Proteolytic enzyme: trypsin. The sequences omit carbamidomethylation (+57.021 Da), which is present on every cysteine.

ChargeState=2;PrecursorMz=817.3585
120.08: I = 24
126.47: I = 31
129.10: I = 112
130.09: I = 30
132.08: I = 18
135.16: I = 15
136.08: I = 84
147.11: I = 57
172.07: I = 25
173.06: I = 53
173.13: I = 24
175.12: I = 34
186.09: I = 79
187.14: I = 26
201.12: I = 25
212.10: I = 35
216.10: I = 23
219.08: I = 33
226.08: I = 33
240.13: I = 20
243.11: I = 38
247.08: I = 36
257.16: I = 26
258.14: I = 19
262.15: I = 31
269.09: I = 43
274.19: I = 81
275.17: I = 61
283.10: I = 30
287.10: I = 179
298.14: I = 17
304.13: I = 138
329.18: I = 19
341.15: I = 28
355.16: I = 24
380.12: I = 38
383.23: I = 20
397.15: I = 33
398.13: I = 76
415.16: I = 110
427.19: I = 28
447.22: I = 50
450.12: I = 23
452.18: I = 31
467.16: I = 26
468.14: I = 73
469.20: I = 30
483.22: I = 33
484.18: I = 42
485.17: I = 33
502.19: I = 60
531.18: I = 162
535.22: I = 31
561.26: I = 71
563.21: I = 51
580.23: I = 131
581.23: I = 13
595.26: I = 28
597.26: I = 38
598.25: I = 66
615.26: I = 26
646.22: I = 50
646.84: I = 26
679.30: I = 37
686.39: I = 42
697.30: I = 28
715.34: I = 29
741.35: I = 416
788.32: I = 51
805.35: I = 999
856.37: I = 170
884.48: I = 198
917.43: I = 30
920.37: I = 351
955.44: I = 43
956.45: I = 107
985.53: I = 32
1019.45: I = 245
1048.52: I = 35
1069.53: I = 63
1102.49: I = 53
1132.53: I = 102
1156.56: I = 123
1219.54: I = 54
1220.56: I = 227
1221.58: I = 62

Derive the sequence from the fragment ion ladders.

The neutral mass is 1632.702 Da for the 2+ precursor at m/z 817.3585.

y ladder (C-terminus first), start = water + proton (19.018):
y1 147.11: +128.09 = K
y2 275.17: +128.06 = Q
y4 447.22: +172.05 = a gap that fits D + G (order open)
y5 561.26: +114.04 = N
y7 805.35: +244.09 = a gap that fits M(+15.99) + P (order open)
y8 920.37: +115.02 = D
y9 1019.45: +99.08 = V
y10 1132.53: +113.08 = L/I
Step from the final y ion to the whole peptide (MH+): 501.18 = a gap that this step does not resolve

b series read N-terminus first; origin at a proton (1.007):
b2 173.06: +172.05 = a gap that fits D + G (order open)
b3 287.10: +114.04 = N
b4 415.16: +128.06 = Q
b5 502.19: +87.03 = S
b6 615.26: +113.07 = L/I

These steps get as far as [gap 172.05]NQSLVD[gap 244.09]N[gap 172.05]QK, leaving the gaps open. Read L as L or I.

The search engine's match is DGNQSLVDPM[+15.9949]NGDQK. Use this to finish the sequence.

172.05 = DG (calculated 172.048)
244.09 = PM[+15.9949] (calculated 244.088)
172.05 = GD (calculated 172.048)
Peptide mass: 1632.705 Da (calculated).

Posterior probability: 99%
Peak labels: y1-H2O = 129.10; y1-NH3 = 130.09; y1 = 147.11; int. GN = 172.07; b2 = 173.06; int. SL-CO = 173.13; int. SL = 201.12; int. QS = 216.10; int. NQ = 243.11; y2-H2O = 257.16; y2-NH3 = 258.14; b3-H2O = 269.09; y2 = 275.17; b3 = 287.10; int. QSL = 329.18; b4-H2O = 397.15; b4-NH3 = 398.13; b4 = 415.16; y4 = 447.22; y8-NH3++ = 452.18; b5-H2O = 484.18; b5-NH3 = 485.17; b5 = 502.19; int. PM[+15.9949]NGD = 531.18; y5 = 561.26; b6-H2O = 597.26; b6-NH3 = 598.25; b6 = 615.26; b7-NH3 = 697.30; y7-CH4SO = 741.35; y7-NH3 = 788.32; y7 = 805.35; y8-CH4SO = 856.37; y8 = 920.37; y9-CH4SO = 955.44; y9 = 1019.45; y10 = 1132.53; y11 = 1219.54